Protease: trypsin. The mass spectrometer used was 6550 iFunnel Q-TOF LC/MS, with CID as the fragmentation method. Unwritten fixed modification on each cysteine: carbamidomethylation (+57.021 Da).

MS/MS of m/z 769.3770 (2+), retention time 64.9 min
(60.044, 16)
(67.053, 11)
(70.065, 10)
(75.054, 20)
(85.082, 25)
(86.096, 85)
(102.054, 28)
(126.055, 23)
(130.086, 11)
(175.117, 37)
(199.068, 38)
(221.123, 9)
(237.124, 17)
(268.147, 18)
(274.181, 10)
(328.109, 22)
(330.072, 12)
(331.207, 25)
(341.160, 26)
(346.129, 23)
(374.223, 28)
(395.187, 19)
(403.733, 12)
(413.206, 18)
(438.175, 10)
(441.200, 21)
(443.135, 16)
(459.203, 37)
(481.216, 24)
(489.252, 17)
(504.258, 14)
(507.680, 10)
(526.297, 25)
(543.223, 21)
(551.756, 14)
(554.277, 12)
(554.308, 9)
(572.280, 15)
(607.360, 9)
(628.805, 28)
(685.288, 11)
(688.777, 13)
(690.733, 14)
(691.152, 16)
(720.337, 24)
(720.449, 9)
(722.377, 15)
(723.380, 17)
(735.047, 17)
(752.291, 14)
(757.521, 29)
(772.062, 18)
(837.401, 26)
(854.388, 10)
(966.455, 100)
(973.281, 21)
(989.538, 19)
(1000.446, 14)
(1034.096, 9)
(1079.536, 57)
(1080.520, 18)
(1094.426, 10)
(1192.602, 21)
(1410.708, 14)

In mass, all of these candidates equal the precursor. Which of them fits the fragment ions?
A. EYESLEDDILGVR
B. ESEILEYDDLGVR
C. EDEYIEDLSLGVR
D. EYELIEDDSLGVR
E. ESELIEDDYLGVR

Best fit: E
The b and y ion matches total 2 for A, 8 for B, 2 for C, 2 for D and 10 for E.

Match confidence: 99%
What each peak is:
ion	m/z
imm S	60.044
imm L/I	86.096
a1	102.054
y1	175.117
b2-18	199.068
y2	274.181
b3-18	328.109
y3	331.207
b3	346.129
b4-18	441.200
b4	459.203
b5-18	554.277
b5	572.280
y5	607.360
y6	722.377
y7	837.401
y8	966.455
y9	1079.536
b9	1094.426
y10	1192.602